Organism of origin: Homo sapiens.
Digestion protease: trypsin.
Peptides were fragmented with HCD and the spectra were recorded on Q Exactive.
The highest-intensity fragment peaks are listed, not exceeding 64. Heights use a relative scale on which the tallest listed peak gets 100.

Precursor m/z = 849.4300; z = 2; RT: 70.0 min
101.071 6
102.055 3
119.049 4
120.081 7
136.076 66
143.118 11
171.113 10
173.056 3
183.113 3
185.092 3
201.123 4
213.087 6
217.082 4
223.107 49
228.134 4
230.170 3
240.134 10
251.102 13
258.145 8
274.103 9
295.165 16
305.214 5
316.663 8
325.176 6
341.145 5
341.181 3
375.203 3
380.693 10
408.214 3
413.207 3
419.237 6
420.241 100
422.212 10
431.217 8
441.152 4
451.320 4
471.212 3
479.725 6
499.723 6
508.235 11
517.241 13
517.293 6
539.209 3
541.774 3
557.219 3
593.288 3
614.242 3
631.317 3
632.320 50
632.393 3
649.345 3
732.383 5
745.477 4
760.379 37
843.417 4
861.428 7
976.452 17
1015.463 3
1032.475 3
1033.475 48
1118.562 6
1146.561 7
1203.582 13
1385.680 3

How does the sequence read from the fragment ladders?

Precursor record: m/z 849.4300 | charge 2+ | neutral mass 1696.845 Da.

In the b series, reading runs from the N-terminus and begins at a proton (1.007):
b1 420.241: +419.234 = D with the terminal +304.21
b2 517.293: +97.052 = P
b3 632.320: +115.027 = D
b4 760.379: +128.059 = Q
b5 861.428: +101.049 = T
b6 976.452: +115.024 = D
b7 1033.475: +57.023 = G
b8 1146.561: +113.086 = L/I
b9 1203.582: +57.021 = G
MH+ minus water minus the last b ion: 476.26 = a gap (residues unknown)

What the steps support is [TMTpro]-DPDQTDGLG(476.26 Da); they leave the rest open. Read L as L or I.

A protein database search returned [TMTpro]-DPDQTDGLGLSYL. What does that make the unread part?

476.26 Da is LSYL, whose residues add up to 476.263.
Its calculated mass is 1696.848 Da, and the precursor gives 1696.845.

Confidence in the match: confident
Peak identities: {"295.165": "y2", "420.241": "b1", "517.293": "b2", "632.320": "b3", "760.379": "b4", "861.428": "b5", "976.452": "b6", "1033.475": "b7", "1146.561": "b8", "1203.582": "b9", "843.417": "b5-H2O", "1015.463": "b7-H2O", "1385.680": "b11-H2O", "732.383": "a4", "1118.562": "a8", "143.118": "internal GL-CO", "171.113": "internal GL", "173.056": "internal DG", "183.113": "internal LS-H2O", "185.092": "internal PD-CO", "201.123": "internal LS", "213.087": "internal PD", "217.082": "internal TD", "223.107": "internal SY-CO", "228.134": "internal GLG", "240.134": "internal GLS-H2O", "251.102": "internal SY", "258.145": "internal GLS", "274.103": "internal TDG", "341.145": "internal PDQ", "557.219": "internal PDQTD", "614.242": "internal PDQTDG", "101.071": "Imm-Q", "136.076": "Imm-Y", "305.214": "cleaved tag"}